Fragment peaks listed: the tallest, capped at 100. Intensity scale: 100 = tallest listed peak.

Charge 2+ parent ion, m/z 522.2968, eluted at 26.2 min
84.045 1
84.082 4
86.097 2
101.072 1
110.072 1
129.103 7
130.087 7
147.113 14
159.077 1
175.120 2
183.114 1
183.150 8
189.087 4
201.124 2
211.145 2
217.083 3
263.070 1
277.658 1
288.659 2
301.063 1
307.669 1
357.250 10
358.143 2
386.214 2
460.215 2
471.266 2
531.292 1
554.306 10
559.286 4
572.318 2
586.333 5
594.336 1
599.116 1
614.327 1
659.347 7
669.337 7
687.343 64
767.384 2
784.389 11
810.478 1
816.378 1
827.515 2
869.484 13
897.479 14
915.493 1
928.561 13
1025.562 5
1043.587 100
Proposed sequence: DTSRVQPIK
Chance of being right: 99%
Theoretical neutral mass: 1042.5771 Da | Explained intensity: 86% | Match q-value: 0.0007 | Taxon: Homo sapiens | Neutral mass: 1042.579 Da
Fragment annotation:
mz,ion
147.113,y1
357.250,y3
827.515,y7
928.561,y8
217.083,b2
460.215,b4
559.286,b5
687.343,b6
784.389,b7
897.479,b8
129.103,y1-H2O
130.087,y1-NH3
810.478,y7-NH3
669.337,b6-H2O
189.087,a2
531.292,a5
659.347,a6
869.484,a8
1043.587,p
183.150,internal PI-CO
211.145,internal PI
471.266,internal SRVQ
84.045,imm. Q-NH3
84.082,imm. K-NH3
86.097,imm. L/I
101.072,imm. Q

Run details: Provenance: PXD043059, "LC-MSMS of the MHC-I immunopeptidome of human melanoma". The sample was taken from Homo sapiens. Experimental condition: extract: MHC class I immunoprecipitated peptides. Proteolytic digestion was not part of the sample preparation. The instrument was orbitrap.